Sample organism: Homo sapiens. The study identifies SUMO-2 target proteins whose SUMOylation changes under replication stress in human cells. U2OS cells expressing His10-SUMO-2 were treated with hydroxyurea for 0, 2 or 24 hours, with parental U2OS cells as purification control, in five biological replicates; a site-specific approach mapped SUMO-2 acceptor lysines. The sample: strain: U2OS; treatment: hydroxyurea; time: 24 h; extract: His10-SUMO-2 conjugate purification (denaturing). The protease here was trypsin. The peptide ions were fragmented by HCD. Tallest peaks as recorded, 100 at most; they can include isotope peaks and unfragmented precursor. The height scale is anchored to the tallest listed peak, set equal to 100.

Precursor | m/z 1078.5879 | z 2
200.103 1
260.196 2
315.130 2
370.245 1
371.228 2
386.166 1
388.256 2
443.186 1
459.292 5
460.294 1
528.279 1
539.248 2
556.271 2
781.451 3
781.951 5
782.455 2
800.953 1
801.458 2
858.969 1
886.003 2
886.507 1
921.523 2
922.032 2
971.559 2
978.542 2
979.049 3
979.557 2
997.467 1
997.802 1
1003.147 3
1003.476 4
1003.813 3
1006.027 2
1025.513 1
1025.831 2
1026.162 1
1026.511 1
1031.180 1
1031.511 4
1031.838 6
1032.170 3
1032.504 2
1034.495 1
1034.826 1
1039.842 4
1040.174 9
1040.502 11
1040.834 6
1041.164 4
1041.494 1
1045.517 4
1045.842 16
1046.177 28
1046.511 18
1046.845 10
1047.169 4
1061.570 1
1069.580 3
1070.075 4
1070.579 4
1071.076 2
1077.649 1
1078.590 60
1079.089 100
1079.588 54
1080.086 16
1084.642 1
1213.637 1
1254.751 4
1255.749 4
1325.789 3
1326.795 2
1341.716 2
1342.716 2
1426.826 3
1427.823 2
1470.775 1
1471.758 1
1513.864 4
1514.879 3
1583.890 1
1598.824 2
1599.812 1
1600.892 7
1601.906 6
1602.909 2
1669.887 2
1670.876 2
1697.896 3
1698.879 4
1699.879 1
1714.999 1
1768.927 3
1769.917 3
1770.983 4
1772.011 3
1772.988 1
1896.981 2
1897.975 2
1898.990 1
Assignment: AENAGLSSTAGLLREQVAQLK (99%)
Mods: none | Formula: C91H158N28O32 | Mass error: +0.7 ppm | Bond coverage: 17 of 20 | Taxon: Homo sapiens
Identified fragments:
- 260.196: y2
- 388.256: y3
- 459.292: y4
- 971.559: y8
- 1084.642: y9
- 1254.751: y11
- 1325.789: y12
- 1426.826: y13
- 1513.864: y14
- 1600.892: y15
- 800.953: y15^2
- 1770.983: y17
- 886.003: y17^2
- 921.523: y18^2
- 978.542: y19^2
- 315.130: b3
- 386.166: b4
- 443.186: b5
- 556.271: b6
- 1341.716: b14
- 1470.775: b15
- 1598.824: b16
- 1697.896: b17
- 1768.927: b18
- 1896.981: b19
- 370.245: y3-18
- 371.228: y3-17
- 1583.890: y15-17
- 539.248: b6-17
- 528.279: a6
- 1669.887: a17
- 1069.580: precursor-18^2
- 1078.590: precursor^2
- 460.294: y4+i
- 801.458: y15^2+i
- 886.507: y17^2+i
- 922.032: y18^2+i
- 979.049: y19^2+i
- 979.557: y19^2+2i
- 1070.075: precursor-18^2+i
- 1070.579: precursor-18^2+2i
- 1071.076: precursor-18^2+3i
- 1079.089: precursor^2+i
- 1079.588: precursor^2+2i
- 1080.086: precursor^2+3i
- 1255.749: y11+i
- 1326.795: y12+i
- 1342.716: b14+i
- 1427.823: y13+i
- 1514.879: y14+i
- 1601.906: y15+i
- 1602.909: y15+2i
- 1670.876: a17+i
- 1769.917: b18+i
- 1897.975: b19+i
- 1898.990: b19+2i